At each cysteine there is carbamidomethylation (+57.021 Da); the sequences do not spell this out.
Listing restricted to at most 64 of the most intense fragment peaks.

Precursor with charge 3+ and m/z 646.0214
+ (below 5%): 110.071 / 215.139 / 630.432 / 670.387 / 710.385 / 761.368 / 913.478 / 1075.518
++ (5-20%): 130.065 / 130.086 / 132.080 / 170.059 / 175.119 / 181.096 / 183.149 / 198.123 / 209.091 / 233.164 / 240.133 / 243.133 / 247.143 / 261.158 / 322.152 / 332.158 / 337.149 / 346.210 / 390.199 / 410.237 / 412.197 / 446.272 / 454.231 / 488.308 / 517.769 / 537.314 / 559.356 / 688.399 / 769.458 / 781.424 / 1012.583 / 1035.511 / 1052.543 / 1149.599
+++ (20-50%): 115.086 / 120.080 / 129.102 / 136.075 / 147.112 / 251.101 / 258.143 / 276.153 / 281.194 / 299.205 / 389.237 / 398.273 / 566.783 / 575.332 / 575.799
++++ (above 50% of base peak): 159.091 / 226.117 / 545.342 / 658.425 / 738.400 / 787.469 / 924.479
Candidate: KAVVFLEPQWYSVLEK, very strong, 99%
Modifications: none | Chemical formula: C94H142N20O24 | Bond coverage: 13 of 15 | Protein match: Low affinity immunoglobulin gamma Fc region receptor III-B (FCGR3B, O75015) | Protein positions: 25-40 | Protein's organism: Homo sapiens | Order not shown by the fragments: K1-V3
Fragment ions: [(147.112, "y1"), (276.153, "y2"), (389.237, "y3"), (488.308, "y4"), (575.332, "y5"), (738.400, "y6"), (924.479, "y7"), (1052.543, "y8"), (1149.599, "y9"), (299.205, "b3"), (398.273, "b4"), (545.342, "b5"), (658.425, "b6"), (787.469, "b7"), (1012.583, "b9"), (129.102, "y1-H2O"), (130.086, "y1-NH3"), (258.143, "y2-H2O"), (130.065, "y2-NH3^2+"), (454.231, "y7-NH3^2+"), (1035.511, "y8-NH3"), (517.769, "y8-H2O^2+"), (566.783, "y9-NH3^2+"), (761.368, "y12-NH3^2+"), (281.194, "b3-H2O"), (769.458, "b7-H2O"), (630.432, "a6"), (198.123, "internal PQ-CO"), (215.139, "internal LE-CO"), (226.117, "internal PQ"), (233.164, "internal FL-CO"), (243.133, "internal LE"), (247.143, "internal VF"), (251.101, "internal YS"), (261.158, "internal FL"), (346.210, "internal VVF"), (390.199, "internal FLE"), (412.197, "internal PQW"), (120.080, "F immonium"), (136.075, "Y immonium"), (159.091, "W immonium")]

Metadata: The sample was taken from Homo sapiens. Fragmentation type: HCD.